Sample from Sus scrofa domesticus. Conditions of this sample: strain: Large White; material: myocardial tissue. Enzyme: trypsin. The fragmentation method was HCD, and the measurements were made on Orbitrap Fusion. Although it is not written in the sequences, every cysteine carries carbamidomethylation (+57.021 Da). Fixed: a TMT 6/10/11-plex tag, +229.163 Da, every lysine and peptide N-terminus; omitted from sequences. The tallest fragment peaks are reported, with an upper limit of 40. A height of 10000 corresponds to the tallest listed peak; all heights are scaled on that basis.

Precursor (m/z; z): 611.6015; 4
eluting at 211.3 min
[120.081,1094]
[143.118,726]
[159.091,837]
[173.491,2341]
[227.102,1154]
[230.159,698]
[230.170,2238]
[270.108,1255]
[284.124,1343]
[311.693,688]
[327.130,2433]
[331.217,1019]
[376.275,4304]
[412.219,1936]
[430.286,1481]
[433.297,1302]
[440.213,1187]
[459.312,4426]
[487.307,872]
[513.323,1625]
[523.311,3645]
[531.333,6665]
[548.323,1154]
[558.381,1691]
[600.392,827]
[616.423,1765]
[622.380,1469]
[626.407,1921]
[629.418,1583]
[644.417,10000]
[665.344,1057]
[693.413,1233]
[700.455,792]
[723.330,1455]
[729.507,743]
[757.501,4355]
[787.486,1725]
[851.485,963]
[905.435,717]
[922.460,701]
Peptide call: TVTLIPGDGIGPEISAAVM(+15.99)K
Probability correct: 99%
Formula: C103[13C]8H189N23[15N]2O33S
Calculated mass: 2442.3809 Da
Precursor error: -1.7 ppm
Explained intensity: 80%
Bond coverage: 10 of 19
Residues whose order the peaks leave open: P6-I14, S15-A16
What each peak is: y1+ +K = 376.275, y2+ +M(+15.99) = 523.311, y3+ +V = 622.380, y3++ = 311.693, y4+ +A = 693.413, y6+ +SA = 851.485, b1+ +T = 331.217, b2+ +V = 430.286, b3+ +T = 531.333, b4+ +L = 644.417, b5+ +I = 757.501, y2-CH4SO+ = 459.312, y3-CH4SO+ = 558.381, y4-CH4SO+ = 629.418, y5-CH4SO+ = 700.455, y6-CH4SO+ = 787.486, b3-H2O+ = 513.323, b4-H2O+ = 626.407, a4+ = 616.423, a5+ = 729.507, int PE = 227.102, int PGD = 270.108, int GPE = 284.124, int PGDG = 327.130, int PGDGI = 440.213, tag ion = 230.170